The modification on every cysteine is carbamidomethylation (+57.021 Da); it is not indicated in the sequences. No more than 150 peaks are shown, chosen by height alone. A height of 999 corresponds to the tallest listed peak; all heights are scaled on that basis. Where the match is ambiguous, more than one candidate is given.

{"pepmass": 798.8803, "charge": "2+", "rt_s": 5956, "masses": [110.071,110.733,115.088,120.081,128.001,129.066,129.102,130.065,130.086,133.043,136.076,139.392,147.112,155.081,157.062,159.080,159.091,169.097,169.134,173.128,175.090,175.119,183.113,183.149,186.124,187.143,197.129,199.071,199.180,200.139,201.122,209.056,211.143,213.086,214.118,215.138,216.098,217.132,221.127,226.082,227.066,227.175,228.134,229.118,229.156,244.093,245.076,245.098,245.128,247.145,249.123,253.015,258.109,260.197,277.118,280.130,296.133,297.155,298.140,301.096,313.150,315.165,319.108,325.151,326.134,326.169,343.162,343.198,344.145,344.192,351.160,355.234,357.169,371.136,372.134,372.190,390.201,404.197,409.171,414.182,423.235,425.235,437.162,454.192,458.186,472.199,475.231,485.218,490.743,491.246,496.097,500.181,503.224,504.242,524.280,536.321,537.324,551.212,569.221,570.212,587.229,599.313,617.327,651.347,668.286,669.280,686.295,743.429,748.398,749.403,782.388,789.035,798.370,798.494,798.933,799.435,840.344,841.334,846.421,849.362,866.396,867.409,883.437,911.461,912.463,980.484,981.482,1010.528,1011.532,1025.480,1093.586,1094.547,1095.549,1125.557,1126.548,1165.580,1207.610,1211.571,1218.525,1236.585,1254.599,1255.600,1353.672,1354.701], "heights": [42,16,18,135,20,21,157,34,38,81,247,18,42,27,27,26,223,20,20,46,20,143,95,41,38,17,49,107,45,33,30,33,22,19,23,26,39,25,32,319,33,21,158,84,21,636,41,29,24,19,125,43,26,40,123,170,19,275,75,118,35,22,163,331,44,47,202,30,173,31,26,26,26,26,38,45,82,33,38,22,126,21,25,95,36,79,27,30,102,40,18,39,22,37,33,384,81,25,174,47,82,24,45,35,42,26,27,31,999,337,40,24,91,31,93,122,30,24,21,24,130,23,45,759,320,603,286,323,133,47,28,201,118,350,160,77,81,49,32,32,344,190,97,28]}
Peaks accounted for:
120.08: imm. F
136.08: imm. Y
175.12: y1
186.12: int NV-CO
187.14: int IT-CO
197.13: int IT-H2O
201.12: int VE-CO
213.09: int PD
214.12: int NV
215.14: int IT
216.10: a2
221.13: int TF-CO
226.08: b2-H2O
227.07: b2-NH3
229.12: int VE
244.09: b2
245.08: int ED
245.10: b2 iso1
249.12: int TF
315.17: a3
325.15: b3-H2O
326.13: b3-NH3
326.17: int PDI
343.16: b3
344.15: int VED
423.24: y3
454.19: b4-H2O
458.19: int NVED
472.20: b4
536.32: y4
537.32: y4 iso1
569.22: b5-H2O
570.21: b5-NH3
587.23: b5
651.35: y5
668.29: b6-H2O
669.28: b6-NH3
686.30: b6
748.40: y6
749.40: y6 iso1
849.36: b7
911.46: y7
912.46: y7 iso1
1010.53: y8
1011.53: y8 iso1
1125.56: y9
1236.59: y10-H2O
1254.60: y10
1255.60: y10 iso1
1353.67: y11
Top hit: ENVEDVYPDITFR
How sure: 99%
Modified residues: none
Formula: C71H105N17O25
Precursor mass error: -0.4 ppm
Matched intensity: 57%
From protein: Integrin alpha-2 domain-containing protein (NEMVEDRAFT_v1g238305, A7RHH6)
Location: 599-611
Species: Nematostella vectensis
Residues whose order the peaks leave open: E1-N2, T11-F12

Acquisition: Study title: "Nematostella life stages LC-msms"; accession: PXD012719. The sample under study is from Nematostella vectensis. Proteins were subjected to digestion with trypsin. The peptide ions were fragmented by HCD; the mass spectrometer was Q Exactive.